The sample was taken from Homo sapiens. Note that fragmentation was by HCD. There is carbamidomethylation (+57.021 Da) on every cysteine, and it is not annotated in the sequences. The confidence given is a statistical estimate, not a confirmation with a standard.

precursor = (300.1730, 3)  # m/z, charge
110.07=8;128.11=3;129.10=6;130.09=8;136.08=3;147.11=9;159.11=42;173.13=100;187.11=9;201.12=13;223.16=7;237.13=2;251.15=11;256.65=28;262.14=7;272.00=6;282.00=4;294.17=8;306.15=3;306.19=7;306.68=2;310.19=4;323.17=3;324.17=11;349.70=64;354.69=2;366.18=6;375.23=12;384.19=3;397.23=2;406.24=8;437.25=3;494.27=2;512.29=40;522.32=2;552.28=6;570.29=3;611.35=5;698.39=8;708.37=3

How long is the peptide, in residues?
Residue count: 8.

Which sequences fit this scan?
- SLSVHIDK (near certain)

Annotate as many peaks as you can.
y_1	147.11
y_2	262.14
y_3	375.23
y_4	512.29
y_4^2	256.65
y_5	611.35
y_6	698.39
y_6^2	349.70
y_7^2	406.24
b_2	201.12
y_1-18	129.10
y_1-17	130.09
y_4-18	494.27
y_7-18^2	397.23
a_2	173.13
parent-18^3	294.17
int SV-28	159.11
int SV	187.11
int HI-28	223.16
int VH	237.13
int HI	251.15
int SVH	324.17
int HID	366.18
int LSVH	437.25
H immonium	110.07

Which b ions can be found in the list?
b2.